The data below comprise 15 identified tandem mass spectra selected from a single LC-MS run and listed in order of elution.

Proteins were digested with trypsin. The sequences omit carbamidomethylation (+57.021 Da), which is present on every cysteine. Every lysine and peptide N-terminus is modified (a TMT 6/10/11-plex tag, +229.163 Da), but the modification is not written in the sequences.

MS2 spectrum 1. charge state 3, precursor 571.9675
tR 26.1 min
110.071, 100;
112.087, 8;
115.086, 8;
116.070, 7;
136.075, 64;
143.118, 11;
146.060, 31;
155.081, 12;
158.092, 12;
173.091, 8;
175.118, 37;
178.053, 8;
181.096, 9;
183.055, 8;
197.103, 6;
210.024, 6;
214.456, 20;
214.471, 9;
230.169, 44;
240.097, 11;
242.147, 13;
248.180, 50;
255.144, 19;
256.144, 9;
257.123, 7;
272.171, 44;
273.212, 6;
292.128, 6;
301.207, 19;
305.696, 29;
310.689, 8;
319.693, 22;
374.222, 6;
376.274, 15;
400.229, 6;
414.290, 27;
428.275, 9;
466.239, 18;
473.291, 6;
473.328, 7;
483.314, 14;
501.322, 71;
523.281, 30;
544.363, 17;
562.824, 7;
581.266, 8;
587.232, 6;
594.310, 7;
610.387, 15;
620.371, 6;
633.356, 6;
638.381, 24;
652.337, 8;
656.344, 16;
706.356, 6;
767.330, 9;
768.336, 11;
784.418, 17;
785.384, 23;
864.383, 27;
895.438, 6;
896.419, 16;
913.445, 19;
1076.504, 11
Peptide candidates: {"AISHYQEQQQPR": "99%"}
Explained intensity: 58%
Peak labels: 110.071 (H immonium), 112.087 (R-NH3 immonium), 136.075 (Y immonium), 158.092 (y1-NH3), 175.118 (y1), 230.169 (whole tag), 255.144 (y2-NH3), 257.123 (int. QQ), 272.171 (y2), 273.212 (a1), 292.128 (int. YQ), 301.207 (b1), 310.689 (b4-H2O++), 319.693 (b4++), 400.229 (y3), 414.290 (b2), 473.328 (a3), 483.314 (b3-H2O), 501.322 (b3), 610.387 (a4), 620.371 (b4-H2O), 638.381 (b4), 656.344 (y5), 785.384 (y6), 895.438 (y7-H2O), 896.419 (y7-NH3), 913.445 (y7), 1076.504 (y8)

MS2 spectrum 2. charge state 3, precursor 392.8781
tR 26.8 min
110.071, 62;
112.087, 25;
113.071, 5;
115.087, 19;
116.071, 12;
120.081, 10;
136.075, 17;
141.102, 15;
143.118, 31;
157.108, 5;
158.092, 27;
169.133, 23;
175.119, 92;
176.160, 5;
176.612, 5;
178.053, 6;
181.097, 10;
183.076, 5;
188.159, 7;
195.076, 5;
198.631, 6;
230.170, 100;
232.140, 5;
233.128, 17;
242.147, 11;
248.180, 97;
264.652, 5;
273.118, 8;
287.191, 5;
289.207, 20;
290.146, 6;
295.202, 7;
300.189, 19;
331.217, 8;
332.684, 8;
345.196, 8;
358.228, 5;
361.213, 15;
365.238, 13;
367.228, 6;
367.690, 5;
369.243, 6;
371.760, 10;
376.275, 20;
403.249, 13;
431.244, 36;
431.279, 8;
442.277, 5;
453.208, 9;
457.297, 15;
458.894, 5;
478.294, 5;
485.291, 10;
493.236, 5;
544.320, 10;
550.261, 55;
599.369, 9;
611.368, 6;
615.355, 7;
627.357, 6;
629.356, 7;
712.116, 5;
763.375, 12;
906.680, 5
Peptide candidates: {"GGSPVPYDR": "99%"}
Explained intensity: 39%
Peak labels: 112.087 (R-NH3 immonium), 136.075 (Y immonium), 157.108 (y1-H2O), 158.092 (y1-NH3), 175.119 (y1), 230.170 (whole tag), 273.118 (y2-NH3), 287.191 (b1), 290.146 (y2), 403.249 (a3), 431.244 (b3), 453.208 (y3), 550.261 (y4)

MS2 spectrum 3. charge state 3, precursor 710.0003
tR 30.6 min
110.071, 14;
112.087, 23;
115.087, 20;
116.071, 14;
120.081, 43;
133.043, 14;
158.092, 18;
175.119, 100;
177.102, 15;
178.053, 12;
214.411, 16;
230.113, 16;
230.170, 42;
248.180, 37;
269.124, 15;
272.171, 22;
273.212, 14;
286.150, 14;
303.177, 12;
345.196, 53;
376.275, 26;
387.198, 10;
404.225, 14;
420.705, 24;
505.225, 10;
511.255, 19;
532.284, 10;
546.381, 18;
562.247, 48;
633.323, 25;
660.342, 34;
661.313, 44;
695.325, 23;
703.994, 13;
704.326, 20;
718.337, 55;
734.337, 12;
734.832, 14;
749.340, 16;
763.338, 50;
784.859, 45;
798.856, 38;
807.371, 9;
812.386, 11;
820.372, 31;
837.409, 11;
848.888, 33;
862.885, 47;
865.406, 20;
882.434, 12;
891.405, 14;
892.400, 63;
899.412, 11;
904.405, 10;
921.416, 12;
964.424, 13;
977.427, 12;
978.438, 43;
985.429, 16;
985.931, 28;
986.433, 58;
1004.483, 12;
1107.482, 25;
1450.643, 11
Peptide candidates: {"DCGVGFREGTCGAQTQR": "99%"}
Explained intensity: 66%
Peak labels: 112.087 (R-NH3 immonium), 120.081 (F immonium), 133.043 (C(cam) immonium), 158.092 (y1-NH3), 175.119 (y1), 230.113 (int. QT), 230.170 (whole tag), 286.150 (y2-NH3), 303.177 (y2), 345.196 (b1), 387.198 (y3-NH3), 404.225 (y3), 505.225 (b2), 511.255 (b7++), 532.284 (y4), 562.247 (b3), 633.323 (a4), 660.342 (y6), 661.313 (b4), 703.994 (prec-H2O+++), 704.326 (prec-NH3+++), 718.337 (b5), 734.337 (y13++), 734.832 (b11++), 763.338 (b12++), 798.856 (b13++), 812.386 (y15++), 820.372 (y7), 837.409 (a6), 862.885 (b14++), 865.406 (b6), 892.400 (y16++), 921.416 (y8), 978.438 (y9), 1004.483 (b7-NH3), 1107.482 (y10), 1450.643 (b11-H2O)

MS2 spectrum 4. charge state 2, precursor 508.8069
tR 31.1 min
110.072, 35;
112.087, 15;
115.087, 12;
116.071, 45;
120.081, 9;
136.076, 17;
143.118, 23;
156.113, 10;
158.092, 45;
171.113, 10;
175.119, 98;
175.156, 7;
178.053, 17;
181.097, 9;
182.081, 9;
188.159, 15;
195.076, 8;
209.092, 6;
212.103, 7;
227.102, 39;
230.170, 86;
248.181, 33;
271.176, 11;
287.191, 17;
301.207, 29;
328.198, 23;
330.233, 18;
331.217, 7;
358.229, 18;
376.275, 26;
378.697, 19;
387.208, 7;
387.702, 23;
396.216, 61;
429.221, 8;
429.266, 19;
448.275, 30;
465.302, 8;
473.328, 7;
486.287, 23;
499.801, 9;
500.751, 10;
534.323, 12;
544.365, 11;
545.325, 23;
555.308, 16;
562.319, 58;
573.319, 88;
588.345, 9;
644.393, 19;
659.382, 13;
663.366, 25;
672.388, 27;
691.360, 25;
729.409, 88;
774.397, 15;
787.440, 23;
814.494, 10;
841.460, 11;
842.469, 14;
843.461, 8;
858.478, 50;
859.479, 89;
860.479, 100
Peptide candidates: {"GAAGSVGLR": "99%"}
Explained intensity: 40%
Peak labels: 112.087 (R-NH3 immonium), 158.092 (y1-NH3), 175.119 (y1), 230.170 (whole tag), 271.176 (y2-NH3), 287.191 (b1), 328.198 (y3-NH3), 330.233 (a2), 358.229 (b2), 429.266 (b3), 486.287 (b4), 499.801 (prec-H2O++), 545.325 (a5), 555.308 (b5-H2O), 573.319 (b5), 588.345 (y6), 644.393 (a6), 659.382 (y7), 672.388 (b6), 729.409 (b7)

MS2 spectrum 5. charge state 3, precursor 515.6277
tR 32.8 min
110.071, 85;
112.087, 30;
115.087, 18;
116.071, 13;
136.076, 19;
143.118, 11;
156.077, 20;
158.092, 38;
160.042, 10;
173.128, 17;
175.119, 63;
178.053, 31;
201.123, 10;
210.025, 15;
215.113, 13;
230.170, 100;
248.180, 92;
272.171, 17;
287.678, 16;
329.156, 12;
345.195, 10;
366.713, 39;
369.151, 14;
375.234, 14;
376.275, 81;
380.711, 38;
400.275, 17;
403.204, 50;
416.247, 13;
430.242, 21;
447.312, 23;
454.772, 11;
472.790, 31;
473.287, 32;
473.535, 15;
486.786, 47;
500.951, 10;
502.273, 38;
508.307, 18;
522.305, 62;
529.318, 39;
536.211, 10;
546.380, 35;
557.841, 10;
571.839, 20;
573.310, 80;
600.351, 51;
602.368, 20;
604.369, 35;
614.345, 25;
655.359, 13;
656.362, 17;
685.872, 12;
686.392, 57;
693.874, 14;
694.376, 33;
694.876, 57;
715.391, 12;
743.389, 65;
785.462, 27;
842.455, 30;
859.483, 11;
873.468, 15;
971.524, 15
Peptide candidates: {"STRGEVLAVGNGR": "99%"}
Explained intensity: 47%
Peak labels: 112.087 (R-NH3 immonium), 158.092 (y1-NH3), 175.119 (y1), 215.113 (y2-NH3), 230.170 (whole tag), 287.678 (b3++), 329.156 (y3-NH3), 380.711 (b5++), 403.204 (y4), 430.242 (b6++), 486.786 (b7++), 502.273 (y5), 522.305 (b8++), 571.839 (b9++), 573.310 (y6), 600.351 (b10++), 614.345 (b4-NH3), 686.392 (y7), 743.389 (b5-NH3), 785.462 (y8), 842.455 (b6-NH3), 859.483 (b6), 971.524 (y10)

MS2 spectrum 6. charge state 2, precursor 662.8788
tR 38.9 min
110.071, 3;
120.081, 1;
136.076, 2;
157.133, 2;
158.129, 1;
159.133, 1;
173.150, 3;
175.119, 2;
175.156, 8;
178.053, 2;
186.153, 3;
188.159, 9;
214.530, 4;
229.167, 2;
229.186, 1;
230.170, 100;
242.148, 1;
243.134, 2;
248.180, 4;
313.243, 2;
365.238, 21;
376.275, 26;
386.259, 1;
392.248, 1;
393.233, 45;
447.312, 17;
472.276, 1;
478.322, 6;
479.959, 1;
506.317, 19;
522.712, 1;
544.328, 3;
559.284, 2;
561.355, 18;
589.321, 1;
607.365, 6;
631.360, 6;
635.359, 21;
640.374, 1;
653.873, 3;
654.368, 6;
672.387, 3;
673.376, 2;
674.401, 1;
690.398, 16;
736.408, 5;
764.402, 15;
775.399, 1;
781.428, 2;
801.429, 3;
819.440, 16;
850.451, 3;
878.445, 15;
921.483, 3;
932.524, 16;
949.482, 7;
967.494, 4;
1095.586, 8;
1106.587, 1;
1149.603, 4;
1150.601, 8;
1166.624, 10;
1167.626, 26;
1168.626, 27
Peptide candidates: {"YLEENAK": "99%"}
Explained intensity: 72%
Peak labels: 136.076 (Y immonium), 230.170 (whole tag), 243.134 (int. LE), 365.238 (a1), 376.275 (y1), 393.233 (b1), 447.312 (y2), 478.322 (a2), 506.317 (b2), 544.328 (y3-NH3), 561.355 (y3), 607.365 (a3), 635.359 (b3), 653.873 (prec-H2O++), 654.368 (prec-NH3++), 672.387 (y4-H2O), 673.376 (y4-NH3), 690.398 (y4), 736.408 (a4), 764.402 (b4), 801.429 (y5-H2O), 819.440 (y5), 850.451 (a5), 878.445 (b5), 921.483 (a6), 932.524 (y6), 949.482 (b6)

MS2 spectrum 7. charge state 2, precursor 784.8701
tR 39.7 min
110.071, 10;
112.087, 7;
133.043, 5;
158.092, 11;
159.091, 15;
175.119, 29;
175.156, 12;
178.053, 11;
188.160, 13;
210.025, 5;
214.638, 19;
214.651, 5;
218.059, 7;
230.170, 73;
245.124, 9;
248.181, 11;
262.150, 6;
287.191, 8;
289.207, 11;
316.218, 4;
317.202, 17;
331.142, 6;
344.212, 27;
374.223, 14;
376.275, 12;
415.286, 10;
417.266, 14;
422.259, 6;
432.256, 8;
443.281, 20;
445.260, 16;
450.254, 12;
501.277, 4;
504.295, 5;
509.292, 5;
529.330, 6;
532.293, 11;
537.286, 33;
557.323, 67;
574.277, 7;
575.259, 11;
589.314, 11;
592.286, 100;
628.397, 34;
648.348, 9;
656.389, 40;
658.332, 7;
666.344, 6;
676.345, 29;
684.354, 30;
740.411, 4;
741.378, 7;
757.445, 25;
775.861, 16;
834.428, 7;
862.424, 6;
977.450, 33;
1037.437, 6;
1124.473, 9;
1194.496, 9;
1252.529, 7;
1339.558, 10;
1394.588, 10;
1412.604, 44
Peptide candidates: {"SGASGSWDCGLSR": "99%"}
Explained intensity: 50%
Peak labels: 112.087 (R-NH3 immonium), 133.043 (C(cam) immonium), 158.092 (y1-NH3), 159.091 (W immonium), 175.119 (y1), 230.170 (whole tag), 245.124 (y2-NH3), 262.150 (y2), 289.207 (a1), 317.202 (b1), 331.142 (int. CGL), 374.223 (b2), 417.266 (a3), 432.256 (y4), 445.260 (b3), 504.295 (a4), 532.293 (b4), 574.277 (y5-H2O), 575.259 (y5-NH3), 589.314 (b5), 592.286 (y5), 648.348 (a6), 658.332 (b6-H2O), 676.345 (b6), 775.861 (prec-H2O++), 834.428 (a7), 862.424 (b7), 977.450 (b8), 1037.437 (y9), 1124.473 (y10), 1194.496 (b10), 1252.529 (y12)

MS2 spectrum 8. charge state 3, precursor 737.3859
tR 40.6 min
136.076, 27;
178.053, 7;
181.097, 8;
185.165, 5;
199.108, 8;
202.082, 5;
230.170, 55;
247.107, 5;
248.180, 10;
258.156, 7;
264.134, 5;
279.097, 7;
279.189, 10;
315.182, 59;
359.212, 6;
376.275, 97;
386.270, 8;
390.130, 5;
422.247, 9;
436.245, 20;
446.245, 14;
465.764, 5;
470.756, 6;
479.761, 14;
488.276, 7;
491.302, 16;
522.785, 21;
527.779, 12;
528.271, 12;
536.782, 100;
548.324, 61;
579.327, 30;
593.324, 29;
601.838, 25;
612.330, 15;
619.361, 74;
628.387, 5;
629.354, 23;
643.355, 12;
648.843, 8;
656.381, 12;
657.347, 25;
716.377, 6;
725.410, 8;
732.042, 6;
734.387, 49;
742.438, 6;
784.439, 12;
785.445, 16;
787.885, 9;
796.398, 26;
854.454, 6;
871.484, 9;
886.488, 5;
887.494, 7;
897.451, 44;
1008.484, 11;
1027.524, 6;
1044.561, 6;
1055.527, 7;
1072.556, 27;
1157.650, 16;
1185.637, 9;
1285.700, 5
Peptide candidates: {"RQDIESNLQYDAGDK": "99%"}
Explained intensity: 77%
Peak labels: 136.076 (Y immonium), 202.082 (int. SN), 230.170 (whole tag), 279.097 (int. YD), 315.182 (b3++), 376.275 (y1), 386.270 (b1), 436.245 (b5++), 470.756 (b6-H2O++), 479.761 (b6++), 491.302 (y2), 527.779 (b7-H2O++), 528.271 (b7-NH3++), 536.782 (b7++), 548.324 (y3), 593.324 (b8++), 612.330 (b3-NH3), 619.361 (y4), 629.354 (b3), 648.843 (b9-NH3++), 657.347 (b9++), 716.377 (y5-H2O), 725.410 (b4-NH3), 734.387 (y5), 742.438 (b4), 787.885 (b11-NH3++), 796.398 (b11++), 854.454 (b5-NH3), 871.484 (b5), 897.451 (y6), 1008.484 (y7-NH3), 1044.561 (a7), 1055.527 (b7-NH3), 1072.556 (b7), 1157.650 (a8), 1185.637 (b8)

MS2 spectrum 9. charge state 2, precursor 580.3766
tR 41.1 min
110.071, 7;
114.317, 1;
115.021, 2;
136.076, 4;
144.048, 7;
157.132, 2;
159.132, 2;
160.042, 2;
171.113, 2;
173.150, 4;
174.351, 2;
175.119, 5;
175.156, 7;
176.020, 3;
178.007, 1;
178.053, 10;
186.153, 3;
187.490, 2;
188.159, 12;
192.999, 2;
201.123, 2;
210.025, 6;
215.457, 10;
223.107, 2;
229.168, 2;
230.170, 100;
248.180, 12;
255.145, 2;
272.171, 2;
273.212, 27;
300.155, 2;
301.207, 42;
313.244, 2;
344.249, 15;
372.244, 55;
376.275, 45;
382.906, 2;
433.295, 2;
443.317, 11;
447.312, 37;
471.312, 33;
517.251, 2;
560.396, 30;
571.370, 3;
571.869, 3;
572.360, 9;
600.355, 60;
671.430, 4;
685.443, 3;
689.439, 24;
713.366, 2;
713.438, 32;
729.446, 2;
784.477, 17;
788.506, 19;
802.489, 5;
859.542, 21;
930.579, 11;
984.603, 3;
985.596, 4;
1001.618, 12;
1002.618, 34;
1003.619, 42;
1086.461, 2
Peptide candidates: {"AAVELAK": "99%"}
Explained intensity: 71%
Peak labels: 171.113 (int. AV), 230.170 (whole tag), 273.212 (a1), 300.155 (int. AVE), 301.207 (b1), 344.249 (a2), 372.244 (b2), 376.275 (y1), 443.317 (a3), 447.312 (y2), 471.312 (b3), 560.396 (y3), 571.370 (prec-H2O++), 571.869 (prec-H2O++ isotope), 572.360 (a4), 600.355 (b4), 671.430 (y4-H2O), 685.443 (a5), 689.439 (y4), 713.438 (b5), 784.477 (b6), 788.506 (y5), 859.542 (y6)

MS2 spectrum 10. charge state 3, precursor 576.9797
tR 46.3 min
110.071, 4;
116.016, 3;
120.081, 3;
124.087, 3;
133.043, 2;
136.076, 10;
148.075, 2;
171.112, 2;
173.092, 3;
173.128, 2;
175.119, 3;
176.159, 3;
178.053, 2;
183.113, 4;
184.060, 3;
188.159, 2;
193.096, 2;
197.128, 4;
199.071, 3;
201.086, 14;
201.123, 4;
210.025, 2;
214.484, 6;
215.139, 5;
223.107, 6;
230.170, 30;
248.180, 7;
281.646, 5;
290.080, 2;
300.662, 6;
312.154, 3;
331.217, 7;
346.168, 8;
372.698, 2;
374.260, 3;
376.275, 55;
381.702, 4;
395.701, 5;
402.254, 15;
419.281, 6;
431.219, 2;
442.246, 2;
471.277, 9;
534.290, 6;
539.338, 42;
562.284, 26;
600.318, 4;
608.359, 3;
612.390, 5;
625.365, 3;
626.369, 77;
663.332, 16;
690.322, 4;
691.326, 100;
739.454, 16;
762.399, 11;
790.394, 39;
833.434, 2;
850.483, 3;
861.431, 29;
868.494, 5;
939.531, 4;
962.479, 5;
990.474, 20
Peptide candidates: {"TACEVAEISYK": "99%"}
Explained intensity: 81%
Peak labels: 133.043 (C(cam) immonium), 136.076 (Y immonium), 171.112 (int. VA), 173.092 (int. AE-CO), 173.128 (int. IS-CO), 183.113 (int. IS-H2O), 201.086 (int. AE), 201.123 (int. IS), 230.170 (whole tag), 290.080 (int. CE), 331.217 (b1), 374.260 (a2), 376.275 (y1), 402.254 (b2), 534.290 (a3), 539.338 (y2), 562.284 (b3), 608.359 (y3-H2O), 626.369 (y3), 663.332 (a4), 691.326 (b4), 739.454 (y4), 762.399 (a5), 790.394 (b5), 833.434 (a6), 850.483 (y5-H2O), 861.431 (b6), 868.494 (y5), 939.531 (y6), 962.479 (a7), 990.474 (b7)

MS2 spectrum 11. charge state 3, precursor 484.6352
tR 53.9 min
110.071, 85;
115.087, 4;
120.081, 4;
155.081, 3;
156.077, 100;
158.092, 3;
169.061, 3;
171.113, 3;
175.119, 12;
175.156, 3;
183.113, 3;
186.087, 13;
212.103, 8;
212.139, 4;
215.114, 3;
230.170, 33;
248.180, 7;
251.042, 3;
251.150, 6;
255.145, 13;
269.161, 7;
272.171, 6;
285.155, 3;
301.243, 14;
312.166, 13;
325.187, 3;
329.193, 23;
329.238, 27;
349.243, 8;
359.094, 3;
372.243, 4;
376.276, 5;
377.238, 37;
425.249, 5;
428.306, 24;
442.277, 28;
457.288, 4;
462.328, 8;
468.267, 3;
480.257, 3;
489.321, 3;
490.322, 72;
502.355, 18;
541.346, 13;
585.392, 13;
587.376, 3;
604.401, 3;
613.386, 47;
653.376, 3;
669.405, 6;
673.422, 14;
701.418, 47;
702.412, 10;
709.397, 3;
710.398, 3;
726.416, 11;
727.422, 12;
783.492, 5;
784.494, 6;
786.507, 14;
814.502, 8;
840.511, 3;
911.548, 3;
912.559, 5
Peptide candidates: {"VVGQLGQVLGPR": "99%"}
Explained intensity: 34%
Peak labels: 158.092 (y1-NH3), 175.119 (y1), 230.170 (whole tag), 255.145 (y2-NH3), 272.171 (y2), 285.155 (int. VGQ), 301.243 (a1), 312.166 (y3-NH3), 329.193 (y3), 329.238 (b1), 425.249 (y4-NH3), 428.306 (b2), 442.277 (y4), 541.346 (y5), 585.392 (a4), 613.386 (b4), 669.405 (y6), 709.397 (y7-NH3), 783.492 (b6), 911.548 (b7)

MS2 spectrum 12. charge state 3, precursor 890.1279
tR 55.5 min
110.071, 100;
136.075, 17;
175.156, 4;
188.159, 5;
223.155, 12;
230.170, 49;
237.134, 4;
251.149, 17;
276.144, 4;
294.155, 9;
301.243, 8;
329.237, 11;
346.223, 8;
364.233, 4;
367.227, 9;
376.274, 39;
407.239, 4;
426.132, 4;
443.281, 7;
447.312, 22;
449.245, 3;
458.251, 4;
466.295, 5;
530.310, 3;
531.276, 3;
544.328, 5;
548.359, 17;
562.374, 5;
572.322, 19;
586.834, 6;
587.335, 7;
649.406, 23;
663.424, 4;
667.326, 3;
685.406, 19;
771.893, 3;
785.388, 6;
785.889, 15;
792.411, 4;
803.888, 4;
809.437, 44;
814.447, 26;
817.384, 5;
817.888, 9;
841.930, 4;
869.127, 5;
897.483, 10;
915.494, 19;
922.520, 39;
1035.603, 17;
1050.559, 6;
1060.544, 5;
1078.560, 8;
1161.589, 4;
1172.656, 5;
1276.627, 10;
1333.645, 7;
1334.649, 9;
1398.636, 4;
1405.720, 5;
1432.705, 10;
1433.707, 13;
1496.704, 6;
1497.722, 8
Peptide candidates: {"VNEIETYM[Oxidation]DGVHLICTTAK": "99%"}
Explained intensity: 85%
Peak labels: 110.071 (H immonium), 136.075 (Y immonium), 223.155 (int. HL-CO), 230.170 (whole tag), 237.134 (int. VH), 251.149 (int. HL), 294.155 (int. GVH), 301.243 (a1), 329.237 (b1), 364.233 (int. HLI), 376.274 (y1), 407.239 (int. GVHL), 426.132 (int. YM[Oxidation]D), 443.281 (b2), 447.312 (y2), 544.328 (a3), 548.359 (y3), 572.322 (b3), 586.834 (y8++), 587.335 (y8++ isotope), 649.406 (y4), 685.406 (b4), 792.411 (y5-NH3), 809.437 (y5), 814.447 (b5), 817.384 (b12++), 817.888 (b12++ isotope), 897.483 (b6-H2O), 915.494 (b6), 922.520 (y6), 1035.603 (y7), 1050.559 (a7), 1060.544 (b7-H2O), 1078.560 (b7), 1161.589 (b8-CH4SO), 1172.656 (y8), 1276.627 (b9-CH4SO), 1333.645 (b10-CH4SO), 1334.649 (b10-CH4SO isotope), 1432.705 (b11-CH4SO), 1433.707 (b11-CH4SO isotope), 1496.704 (b11)

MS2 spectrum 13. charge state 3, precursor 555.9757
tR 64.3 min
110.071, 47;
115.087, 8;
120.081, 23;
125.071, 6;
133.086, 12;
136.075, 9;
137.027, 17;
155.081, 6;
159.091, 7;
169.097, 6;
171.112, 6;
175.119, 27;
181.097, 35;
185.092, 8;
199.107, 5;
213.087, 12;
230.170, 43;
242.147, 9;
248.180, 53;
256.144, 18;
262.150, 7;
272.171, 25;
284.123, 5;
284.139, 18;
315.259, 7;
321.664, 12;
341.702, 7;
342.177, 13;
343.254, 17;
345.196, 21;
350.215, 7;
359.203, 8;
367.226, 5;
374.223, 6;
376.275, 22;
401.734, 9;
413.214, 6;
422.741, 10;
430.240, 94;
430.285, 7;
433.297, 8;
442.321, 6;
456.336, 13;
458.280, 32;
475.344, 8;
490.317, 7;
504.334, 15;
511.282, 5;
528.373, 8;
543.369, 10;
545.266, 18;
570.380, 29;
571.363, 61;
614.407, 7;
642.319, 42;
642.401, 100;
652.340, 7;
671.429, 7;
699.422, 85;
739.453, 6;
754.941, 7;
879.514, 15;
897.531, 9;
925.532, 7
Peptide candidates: {"DLLAPWVPDAPSR": "99%"}
Explained intensity: 51%
Peak labels: 159.091 (W immonium), 169.097 (int. AP), 175.119 (y1), 185.092 (int. PS), 213.087 (int. PD), 230.170 (whole tag), 256.144 (int. PW-CO), 262.150 (y2), 284.123 (int. PDA), 284.139 (int. PW), 321.664 (y6++), 342.177 (y3-NH3), 345.196 (b1), 359.203 (y3), 413.214 (y4-NH3), 430.240 (y4), 430.285 (a2), 458.280 (b2), 543.369 (a3), 545.266 (y5), 571.363 (b3), 614.407 (a4), 642.319 (y6), 642.401 (b4), 739.453 (b5), 925.532 (b6)

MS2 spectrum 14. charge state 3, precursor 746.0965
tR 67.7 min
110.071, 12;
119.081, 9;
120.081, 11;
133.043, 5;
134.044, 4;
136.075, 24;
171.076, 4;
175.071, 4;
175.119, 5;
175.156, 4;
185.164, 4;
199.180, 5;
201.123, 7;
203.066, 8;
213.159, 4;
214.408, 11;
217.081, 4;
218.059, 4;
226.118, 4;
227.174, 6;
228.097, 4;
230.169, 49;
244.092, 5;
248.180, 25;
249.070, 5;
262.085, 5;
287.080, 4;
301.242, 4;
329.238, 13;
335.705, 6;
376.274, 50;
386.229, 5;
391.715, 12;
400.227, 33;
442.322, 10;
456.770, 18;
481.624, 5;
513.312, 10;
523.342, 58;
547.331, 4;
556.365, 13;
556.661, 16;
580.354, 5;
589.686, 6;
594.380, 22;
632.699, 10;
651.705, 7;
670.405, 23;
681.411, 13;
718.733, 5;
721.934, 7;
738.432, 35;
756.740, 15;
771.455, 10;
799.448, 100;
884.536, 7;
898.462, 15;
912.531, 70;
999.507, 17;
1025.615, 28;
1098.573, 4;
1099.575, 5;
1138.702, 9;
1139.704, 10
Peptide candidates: {"VLNNEIILVTCGSAFK": "99%"}
Explained intensity: 68%
Peak labels: 120.081 (F immonium), 133.043 (C(cam) immonium), 185.164 (int. LV-CO), 199.180 (int. II-CO), 201.123 (int. VT), 213.159 (int. LV), 218.059 (int. CG), 227.174 (int. II), 230.169 (whole tag), 244.092 (int. NE), 262.085 (int. TC), 301.242 (a1), 329.238 (b1), 376.274 (y1), 442.322 (b2), 523.342 (y2), 556.365 (b3), 594.380 (y3), 670.405 (b4), 681.411 (y4), 738.432 (y5), 771.455 (a5), 799.448 (b5), 884.536 (a6), 898.462 (y6), 912.531 (b6), 999.507 (y7), 1025.615 (b7), 1098.573 (y8), 1099.575 (y8 isotope), 1138.702 (b8), 1139.704 (b8 isotope)

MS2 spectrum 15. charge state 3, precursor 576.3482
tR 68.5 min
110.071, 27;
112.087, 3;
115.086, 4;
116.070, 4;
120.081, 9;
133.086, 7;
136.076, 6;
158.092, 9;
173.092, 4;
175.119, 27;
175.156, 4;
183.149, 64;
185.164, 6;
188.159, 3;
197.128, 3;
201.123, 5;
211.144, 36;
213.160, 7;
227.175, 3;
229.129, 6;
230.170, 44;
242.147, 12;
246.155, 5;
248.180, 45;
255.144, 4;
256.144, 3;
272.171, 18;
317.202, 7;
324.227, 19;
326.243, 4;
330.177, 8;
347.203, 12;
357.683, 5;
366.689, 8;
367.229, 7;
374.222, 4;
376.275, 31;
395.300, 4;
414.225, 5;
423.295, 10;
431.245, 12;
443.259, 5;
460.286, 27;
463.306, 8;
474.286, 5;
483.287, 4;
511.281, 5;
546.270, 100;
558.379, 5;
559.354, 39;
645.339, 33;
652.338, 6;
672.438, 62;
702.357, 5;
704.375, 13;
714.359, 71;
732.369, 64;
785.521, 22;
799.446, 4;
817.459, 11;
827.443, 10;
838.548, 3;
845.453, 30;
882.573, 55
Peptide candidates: {"SNDVSLPILVLTAR": "99%"}
Explained intensity: 76%
Peak labels: 112.087 (R-NH3 immonium), 158.092 (y1-NH3), 173.092 (int. TA), 175.119 (y1), 183.149 (int. LP-CO), 185.164 (int. LV-CO), 201.123 (int. SL), 211.144 (int. LP), 213.160 (int. LV), 227.175 (int. IL), 229.129 (y2-NH3), 230.170 (whole tag), 246.155 (y2), 317.202 (b1), 324.227 (int. LPI), 326.243 (int. ILV), 330.177 (y3-NH3), 347.203 (y3), 423.295 (int. PILV), 431.245 (b2), 443.259 (y4-NH3), 460.286 (y4), 546.270 (b3), 559.354 (y5), 645.339 (b4), 672.438 (y6), 704.375 (a5), 714.359 (b5-H2O), 732.369 (b5), 785.521 (y7), 817.459 (a6), 827.443 (b6-H2O), 845.453 (b6), 882.573 (y8)